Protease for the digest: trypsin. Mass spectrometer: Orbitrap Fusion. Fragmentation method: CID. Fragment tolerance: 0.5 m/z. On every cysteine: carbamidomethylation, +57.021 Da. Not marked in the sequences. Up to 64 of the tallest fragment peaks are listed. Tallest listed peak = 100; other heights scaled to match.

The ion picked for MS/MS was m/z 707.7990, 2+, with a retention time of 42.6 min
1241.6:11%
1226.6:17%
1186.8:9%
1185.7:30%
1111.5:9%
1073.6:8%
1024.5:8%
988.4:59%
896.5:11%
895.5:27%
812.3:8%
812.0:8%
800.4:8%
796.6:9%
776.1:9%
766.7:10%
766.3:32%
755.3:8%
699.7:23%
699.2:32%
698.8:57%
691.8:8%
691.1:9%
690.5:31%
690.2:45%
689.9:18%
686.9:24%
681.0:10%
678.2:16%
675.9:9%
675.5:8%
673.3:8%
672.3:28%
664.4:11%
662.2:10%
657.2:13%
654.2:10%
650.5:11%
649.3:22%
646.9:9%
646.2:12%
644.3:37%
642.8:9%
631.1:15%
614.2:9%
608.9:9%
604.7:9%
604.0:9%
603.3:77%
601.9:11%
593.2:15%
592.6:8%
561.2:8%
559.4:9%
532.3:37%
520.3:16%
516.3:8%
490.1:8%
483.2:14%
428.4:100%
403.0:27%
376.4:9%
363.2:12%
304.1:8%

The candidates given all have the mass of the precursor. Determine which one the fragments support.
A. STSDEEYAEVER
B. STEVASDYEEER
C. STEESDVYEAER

STSDEEYAEVER (A).

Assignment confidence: 0.99
Peaks accounted for:
y2	304.1
y4	532.3
y5	603.3
y6	766.3
y7	895.5
y8	1024.5
y10	1226.6
y11^2+	664.4
b5	520.3
b6	649.3
b7	812.3
b10	1111.5
a4	363.2
p-18^2+	698.8
y7 13C	896.5